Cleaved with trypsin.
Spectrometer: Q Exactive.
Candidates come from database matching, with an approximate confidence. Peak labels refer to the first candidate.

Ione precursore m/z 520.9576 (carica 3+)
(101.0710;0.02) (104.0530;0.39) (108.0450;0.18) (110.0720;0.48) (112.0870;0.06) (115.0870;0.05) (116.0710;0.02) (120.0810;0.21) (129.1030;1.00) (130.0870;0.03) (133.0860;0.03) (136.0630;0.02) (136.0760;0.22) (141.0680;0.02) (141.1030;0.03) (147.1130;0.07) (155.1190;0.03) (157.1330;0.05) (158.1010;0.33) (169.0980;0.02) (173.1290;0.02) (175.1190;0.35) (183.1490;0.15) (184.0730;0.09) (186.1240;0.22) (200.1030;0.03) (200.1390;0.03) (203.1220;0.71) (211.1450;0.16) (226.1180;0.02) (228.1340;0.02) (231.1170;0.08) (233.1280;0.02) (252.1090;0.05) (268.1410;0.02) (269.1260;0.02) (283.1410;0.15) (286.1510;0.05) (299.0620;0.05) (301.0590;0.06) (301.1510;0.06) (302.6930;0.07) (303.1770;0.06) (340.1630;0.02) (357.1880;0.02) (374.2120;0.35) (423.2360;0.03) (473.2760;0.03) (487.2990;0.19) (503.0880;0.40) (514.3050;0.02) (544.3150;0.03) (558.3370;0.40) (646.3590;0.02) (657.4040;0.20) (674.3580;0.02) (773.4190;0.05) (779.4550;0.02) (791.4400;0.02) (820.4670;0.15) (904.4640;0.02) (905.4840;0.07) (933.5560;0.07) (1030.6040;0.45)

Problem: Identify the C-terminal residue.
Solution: Arginine, R.

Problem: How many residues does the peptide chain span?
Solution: 14 amino acid residues.

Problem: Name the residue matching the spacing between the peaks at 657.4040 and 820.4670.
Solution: Spacing 163.0630 -> tyrosine (Y), residue mass 163.0633.

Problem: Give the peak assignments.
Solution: immonium Q at 101.07, immonium M at 104.05, immonium R-17 at 112.09, immonium Y at 136.08, y1 at 175.12, int(PL-28) at 183.15, int(GK) at 186.12, int(AQ) at 200.10, a2 at 203.12, int(PL) at 211.15, b2 at 231.12, y2-17 at 286.15, int(DGK) at 301.15, y2 at 303.18, y3-17 at 357.19, y3 at 374.21, int(PLYV) at 473.28, y4 at 487.30, int(PLYVA) at 544.32, y5 at 558.34, y6 at 657.40, y7 at 820.47, b8 at 904.46, y8 at 933.56, y9 at 1030.60

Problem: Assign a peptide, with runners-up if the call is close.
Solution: MVDGKPLYVALAQR
Assignment confidence: firm, 99%
Lower-ranked matches: none found

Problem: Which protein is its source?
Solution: Polyadenylate-binding protein, cytoplasmic and nuclear (pabp-1, Q7S6N6), residues 449 to 462.

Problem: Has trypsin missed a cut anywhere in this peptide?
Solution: It has none.

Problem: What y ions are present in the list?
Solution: y1, y2, y3, y4, y5, y6, y7, y8 and y9.

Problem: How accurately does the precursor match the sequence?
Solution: Theoretical m/z 520.9571; mass error +1.0 ppm.